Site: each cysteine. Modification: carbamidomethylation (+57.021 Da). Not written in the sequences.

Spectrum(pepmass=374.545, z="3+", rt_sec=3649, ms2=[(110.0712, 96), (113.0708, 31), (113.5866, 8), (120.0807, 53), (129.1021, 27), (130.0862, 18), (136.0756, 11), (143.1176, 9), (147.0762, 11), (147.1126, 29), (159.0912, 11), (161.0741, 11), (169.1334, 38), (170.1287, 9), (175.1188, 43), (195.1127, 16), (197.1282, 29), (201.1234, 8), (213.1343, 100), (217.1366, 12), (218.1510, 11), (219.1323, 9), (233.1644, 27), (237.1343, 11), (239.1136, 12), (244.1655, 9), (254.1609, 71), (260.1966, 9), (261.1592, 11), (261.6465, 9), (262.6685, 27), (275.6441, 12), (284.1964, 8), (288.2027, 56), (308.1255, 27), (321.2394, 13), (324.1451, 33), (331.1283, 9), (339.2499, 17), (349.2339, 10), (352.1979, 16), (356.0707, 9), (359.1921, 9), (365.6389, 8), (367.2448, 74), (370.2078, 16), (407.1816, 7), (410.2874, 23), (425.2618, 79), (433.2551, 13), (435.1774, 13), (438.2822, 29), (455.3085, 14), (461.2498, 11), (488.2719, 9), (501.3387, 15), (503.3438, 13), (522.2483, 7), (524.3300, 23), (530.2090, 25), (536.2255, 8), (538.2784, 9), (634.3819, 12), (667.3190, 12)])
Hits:
1) RPIAQWHTL (confidence 95%)
PTMs: none
Formula: C52H80N16O12
Backbone bonds with an ion: 4 of 8
Assignments: Imm-H at 110.0712; b(3) at 367.2448; b(2) at 254.1609; b(3)-H2O²⁺ at 175.1188; b(4) at 438.2822; a(4) at 410.2874; a(3) at 339.2499; y(3) at 370.2078; y(3)-H2O at 352.1979; y(5)-NH3 at 667.3190; b(2)-NH3 at 237.1343; Imm-W at 159.0912; b(3)-H2O at 349.2339; y(4)-H2O at 538.2784

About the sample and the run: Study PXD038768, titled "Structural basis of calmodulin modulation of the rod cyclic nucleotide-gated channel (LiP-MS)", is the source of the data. Species sampled: Bos taurus. The sample: material: rod outer segment membranes. Proteins were digested with trypsin. Which instrument and fragmentation? Orbitrap Exploris 480 and HCD.